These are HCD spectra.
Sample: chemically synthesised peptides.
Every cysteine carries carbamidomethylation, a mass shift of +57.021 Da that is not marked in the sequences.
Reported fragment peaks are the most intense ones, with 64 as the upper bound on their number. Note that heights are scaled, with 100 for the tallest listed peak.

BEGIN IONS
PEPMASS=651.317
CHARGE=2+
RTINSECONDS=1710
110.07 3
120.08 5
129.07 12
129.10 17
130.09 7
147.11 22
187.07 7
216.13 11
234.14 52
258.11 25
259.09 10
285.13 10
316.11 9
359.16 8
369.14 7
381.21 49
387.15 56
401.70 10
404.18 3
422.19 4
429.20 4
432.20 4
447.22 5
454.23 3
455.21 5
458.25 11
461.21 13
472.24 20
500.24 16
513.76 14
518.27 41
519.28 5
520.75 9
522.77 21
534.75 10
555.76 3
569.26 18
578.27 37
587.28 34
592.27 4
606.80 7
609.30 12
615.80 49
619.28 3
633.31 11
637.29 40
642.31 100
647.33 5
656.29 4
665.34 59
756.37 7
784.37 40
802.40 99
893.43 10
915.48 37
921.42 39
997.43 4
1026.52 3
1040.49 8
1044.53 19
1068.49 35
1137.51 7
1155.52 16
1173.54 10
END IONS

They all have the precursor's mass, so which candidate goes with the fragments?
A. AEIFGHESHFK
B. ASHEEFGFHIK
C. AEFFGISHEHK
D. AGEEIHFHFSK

Candidate D, AGEEIHFHFSK. Matched b and y ions stand at 6 for A, 4 for B, 6 for C and 25 for D.

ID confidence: secure
Peak assignments: [(110.07, "H immonium"), (120.08, "F immonium"), (129.07, "b2"), (129.10, "y1-H2O"), (130.09, "y1-NH3"), (147.11, "y1"), (187.07, "int(GE)"), (216.13, "y2-H2O"), (234.14, "y2"), (258.11, "b3"), (259.09, "int(EE)"), (285.13, "int(HF)"), (316.11, "int(GEE)"), (359.16, "a4"), (369.14, "b4-H2O"), (381.21, "y3"), (387.15, "b4"), (401.70, "y6²⁺"), (422.19, "int(HFH)"), (429.20, "int(GEEI)"), (432.20, "int(FHF)"), (458.25, "y7²⁺"), (461.21, "b8²⁺"), (472.24, "a5"), (500.24, "b5"), (513.76, "y8-H2O²⁺"), (518.27, "y4"), (522.77, "y8²⁺"), (534.75, "b9²⁺"), (569.26, "b10-H2O²⁺"), (578.27, "b10²⁺"), (587.28, "y9²⁺"), (606.80, "y10-H2O²⁺"), (609.30, "a6"), (615.80, "y10²⁺"), (619.28, "b6-H2O"), (637.29, "b6"), (642.31, "p-H2O²⁺"), (647.33, "y5-H2O"), (665.34, "y5"), (756.37, "a7"), (784.37, "b7"), (802.40, "y6"), (893.43, "a8"), (915.48, "y7"), (921.42, "b8"), (1026.52, "y8-H2O"), (1040.49, "a9"), (1044.53, "y8"), (1068.49, "b9"), (1137.51, "b10-H2O"), (1155.52, "b10")]